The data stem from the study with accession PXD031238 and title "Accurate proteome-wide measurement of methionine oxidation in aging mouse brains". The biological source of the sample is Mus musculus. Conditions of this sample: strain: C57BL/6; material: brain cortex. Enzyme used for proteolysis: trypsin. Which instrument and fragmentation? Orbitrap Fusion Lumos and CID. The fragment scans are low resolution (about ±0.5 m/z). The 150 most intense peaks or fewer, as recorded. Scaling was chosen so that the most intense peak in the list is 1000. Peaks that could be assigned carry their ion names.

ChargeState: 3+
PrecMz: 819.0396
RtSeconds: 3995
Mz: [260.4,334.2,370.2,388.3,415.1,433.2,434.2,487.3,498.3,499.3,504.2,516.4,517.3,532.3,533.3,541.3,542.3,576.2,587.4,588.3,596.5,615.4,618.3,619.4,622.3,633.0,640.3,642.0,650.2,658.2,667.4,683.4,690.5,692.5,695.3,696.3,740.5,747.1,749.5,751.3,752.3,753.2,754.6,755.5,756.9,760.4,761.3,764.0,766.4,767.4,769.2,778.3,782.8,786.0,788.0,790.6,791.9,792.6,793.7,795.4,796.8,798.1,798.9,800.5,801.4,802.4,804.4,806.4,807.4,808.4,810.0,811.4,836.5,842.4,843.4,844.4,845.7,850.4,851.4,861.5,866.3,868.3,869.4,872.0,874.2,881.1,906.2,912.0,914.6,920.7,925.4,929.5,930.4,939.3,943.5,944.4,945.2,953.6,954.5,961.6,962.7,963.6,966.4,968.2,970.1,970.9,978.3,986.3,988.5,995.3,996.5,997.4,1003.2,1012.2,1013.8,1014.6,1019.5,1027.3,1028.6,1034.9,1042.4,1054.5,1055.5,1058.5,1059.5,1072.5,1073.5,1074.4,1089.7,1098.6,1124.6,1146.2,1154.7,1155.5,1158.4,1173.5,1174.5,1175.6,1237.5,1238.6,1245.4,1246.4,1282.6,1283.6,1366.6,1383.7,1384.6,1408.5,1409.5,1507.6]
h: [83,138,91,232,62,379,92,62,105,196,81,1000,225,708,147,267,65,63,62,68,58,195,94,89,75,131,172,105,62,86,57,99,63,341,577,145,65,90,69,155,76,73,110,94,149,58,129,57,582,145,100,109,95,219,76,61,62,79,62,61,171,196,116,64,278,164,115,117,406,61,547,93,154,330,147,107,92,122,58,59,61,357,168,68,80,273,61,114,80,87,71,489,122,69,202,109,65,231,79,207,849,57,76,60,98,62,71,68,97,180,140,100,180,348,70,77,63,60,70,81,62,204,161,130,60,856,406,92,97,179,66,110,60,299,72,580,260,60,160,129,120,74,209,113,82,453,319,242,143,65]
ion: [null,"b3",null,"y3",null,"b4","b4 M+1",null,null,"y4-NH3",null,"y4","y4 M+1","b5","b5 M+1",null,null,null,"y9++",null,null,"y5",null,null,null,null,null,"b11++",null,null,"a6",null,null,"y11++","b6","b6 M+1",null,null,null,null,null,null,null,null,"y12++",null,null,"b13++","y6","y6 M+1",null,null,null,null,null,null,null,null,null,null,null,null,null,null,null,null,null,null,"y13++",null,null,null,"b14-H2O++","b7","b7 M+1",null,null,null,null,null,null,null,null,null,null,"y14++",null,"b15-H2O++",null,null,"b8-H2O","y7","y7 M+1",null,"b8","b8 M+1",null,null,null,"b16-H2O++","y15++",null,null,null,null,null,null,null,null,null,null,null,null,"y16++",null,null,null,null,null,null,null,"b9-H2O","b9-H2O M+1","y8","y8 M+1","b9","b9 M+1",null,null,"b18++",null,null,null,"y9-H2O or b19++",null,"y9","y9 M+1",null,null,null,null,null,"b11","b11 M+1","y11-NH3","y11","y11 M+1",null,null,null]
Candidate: GFEVVYM[Oxidation]TEPIDEYC[Trioxidation]VQQLK (0.90)
Modified residues: oxidation on M7 and trioxidation on C15 | Formula: C108H163N23O38S2 | Matched intensity: 56% | Cleavages seen: 15 of 19 | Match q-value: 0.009 | Protein match: Heat shock protein HSP 90-beta (Hsp90ab1, P11499) | Location: 507-526 | Order not shown by the fragments: G1-E3, P10-I11, L19-K20